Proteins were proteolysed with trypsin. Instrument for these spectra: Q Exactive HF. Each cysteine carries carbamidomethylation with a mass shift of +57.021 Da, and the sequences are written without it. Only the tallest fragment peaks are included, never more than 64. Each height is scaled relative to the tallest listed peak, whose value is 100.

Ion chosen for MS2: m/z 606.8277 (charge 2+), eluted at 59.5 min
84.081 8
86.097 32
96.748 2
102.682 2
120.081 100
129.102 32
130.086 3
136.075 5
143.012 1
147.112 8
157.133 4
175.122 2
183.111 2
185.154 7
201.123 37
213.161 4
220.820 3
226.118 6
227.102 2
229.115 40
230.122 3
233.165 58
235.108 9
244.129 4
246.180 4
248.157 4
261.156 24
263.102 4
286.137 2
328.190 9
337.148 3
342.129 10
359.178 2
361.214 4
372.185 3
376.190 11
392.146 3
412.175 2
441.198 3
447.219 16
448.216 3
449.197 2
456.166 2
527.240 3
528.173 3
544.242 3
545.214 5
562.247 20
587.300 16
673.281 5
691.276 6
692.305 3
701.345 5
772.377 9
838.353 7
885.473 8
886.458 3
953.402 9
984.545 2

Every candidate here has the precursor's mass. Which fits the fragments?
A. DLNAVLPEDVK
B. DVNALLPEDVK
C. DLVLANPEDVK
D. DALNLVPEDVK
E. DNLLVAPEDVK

Candidate C. Matches (b and y ions) = 6 for A, 4 for B, 10 for C, 4 for D and 4 for E.

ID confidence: 99%
Interpreted peaks: 147.11 = y1, 246.18 = y2, 361.21 = y3, 587.30 = y5, 701.35 = y6, 772.38 = y7, 885.47 = y8, 984.55 = y9, 229.12 = b2, 328.19 = b3, 129.10 = y1-H2O, 130.09 = y1-NH3, 201.12 = a2, 342.13 = int. PED, 441.20 = int. PEDV, 84.08 = Imm-K-NH3, 86.10 = Imm-L/I